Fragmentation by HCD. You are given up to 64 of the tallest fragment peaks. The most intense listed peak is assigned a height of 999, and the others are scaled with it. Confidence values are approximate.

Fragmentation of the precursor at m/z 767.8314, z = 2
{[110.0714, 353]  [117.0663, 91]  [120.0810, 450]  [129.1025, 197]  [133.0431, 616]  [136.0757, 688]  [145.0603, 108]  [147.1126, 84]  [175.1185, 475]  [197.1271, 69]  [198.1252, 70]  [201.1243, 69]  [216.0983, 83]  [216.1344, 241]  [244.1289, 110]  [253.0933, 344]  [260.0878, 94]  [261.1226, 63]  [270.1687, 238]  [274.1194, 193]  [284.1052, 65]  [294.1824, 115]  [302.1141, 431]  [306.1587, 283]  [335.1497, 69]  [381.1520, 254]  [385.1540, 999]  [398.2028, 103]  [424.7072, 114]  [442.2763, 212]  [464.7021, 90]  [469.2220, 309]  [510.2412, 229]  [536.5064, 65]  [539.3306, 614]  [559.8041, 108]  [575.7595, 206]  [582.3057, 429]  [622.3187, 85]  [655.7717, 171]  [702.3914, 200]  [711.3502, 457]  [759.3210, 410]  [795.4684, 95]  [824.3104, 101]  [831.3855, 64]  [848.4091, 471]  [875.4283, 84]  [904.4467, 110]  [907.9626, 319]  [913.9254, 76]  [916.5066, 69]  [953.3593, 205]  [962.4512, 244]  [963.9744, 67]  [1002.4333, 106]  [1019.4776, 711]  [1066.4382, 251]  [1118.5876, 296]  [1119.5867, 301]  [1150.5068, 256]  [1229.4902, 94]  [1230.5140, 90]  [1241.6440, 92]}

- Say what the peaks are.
  110.0714 = Imm-H | 133.0431 = Imm-C(cam) | 136.0757 = Imm-Y | 175.1185 = y1 | 197.1271 = a2 | 274.1194 = internal LC(+57.02) | 306.1587 = y2 | 381.1520 = internal NHE | 385.1540 = b3 | 424.7072 = y6++ | 469.2220 = y3 | 510.2412 = y8++ | 575.7595 = y9++ | 582.3057 = y4 | 655.7717 = y10++ | 711.3502 = y5 | 759.3210 = precursor-NH3++ | 824.3104 = b7 | 831.3855 = y6-NH3 | 848.4091 = y6 | 953.3593 = b8 | 962.4512 = y7 | 1002.4333 = y8-NH3 | 1019.4776 = y8 | 1066.4382 = b9 | 1150.5068 = y9

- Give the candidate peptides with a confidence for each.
  1) (-17.03)-QLC(+57.02)MGNHELYMR - 99%

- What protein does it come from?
  Ezrin (EZR, P15311), residues 282 to 293.

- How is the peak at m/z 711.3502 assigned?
  m/z 711.3502 corresponds to y5, i.e. the last 5 residues (ELYMR), charge 1+.

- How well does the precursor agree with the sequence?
  By calculation the m/z is 767.8336, which means an error of -2.9 ppm.

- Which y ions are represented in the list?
  y1, y2, y3, y4, y5, y6, y7, y8, y9 and y10.